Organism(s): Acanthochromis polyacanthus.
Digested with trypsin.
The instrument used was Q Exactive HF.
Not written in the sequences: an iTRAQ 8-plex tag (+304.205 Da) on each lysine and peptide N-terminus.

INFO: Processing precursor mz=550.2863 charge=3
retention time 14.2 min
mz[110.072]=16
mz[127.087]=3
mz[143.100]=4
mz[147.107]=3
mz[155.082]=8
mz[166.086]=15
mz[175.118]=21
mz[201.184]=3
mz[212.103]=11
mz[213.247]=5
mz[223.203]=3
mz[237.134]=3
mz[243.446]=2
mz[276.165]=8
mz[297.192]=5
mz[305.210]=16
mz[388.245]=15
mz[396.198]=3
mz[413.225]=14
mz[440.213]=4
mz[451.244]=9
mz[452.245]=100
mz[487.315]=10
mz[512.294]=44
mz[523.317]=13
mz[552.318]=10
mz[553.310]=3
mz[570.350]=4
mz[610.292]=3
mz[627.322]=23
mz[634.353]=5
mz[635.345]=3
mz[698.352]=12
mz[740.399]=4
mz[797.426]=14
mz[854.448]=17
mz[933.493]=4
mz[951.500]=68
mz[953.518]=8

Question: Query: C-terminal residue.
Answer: Arginine [R].

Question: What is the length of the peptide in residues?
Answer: 12 amino acid residues.

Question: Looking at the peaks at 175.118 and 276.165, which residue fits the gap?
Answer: The gap comes to 101.047. The residue that fits is threonine (T), residue mass 101.048.

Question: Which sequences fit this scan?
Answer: M[+15.9949]VM[+15.9949]PGGIDVHTR, 0.99

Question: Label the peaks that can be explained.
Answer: 110.07 -> imm H, 127.09 -> internal PG-CO, 155.08 -> internal PG, 175.12 -> y1, 212.10 -> internal PGG, 237.13 -> internal VH, 276.17 -> y2, 305.21 -> cleaved tag, 396.20 -> y3-NH3, 413.23 -> y3, 440.21 -> internal PGGID, 452.25 -> b1, 487.32 -> b2-CH4SO, 512.29 -> y4, 523.32 -> a2, 610.29 -> y5-NH3, 627.32 -> y5, 634.35 -> b3-CH4SO, 698.35 -> b3, 740.40 -> y6, 797.43 -> y7, 854.45 -> y8, 933.49 -> y9-H2O, 951.50 -> y9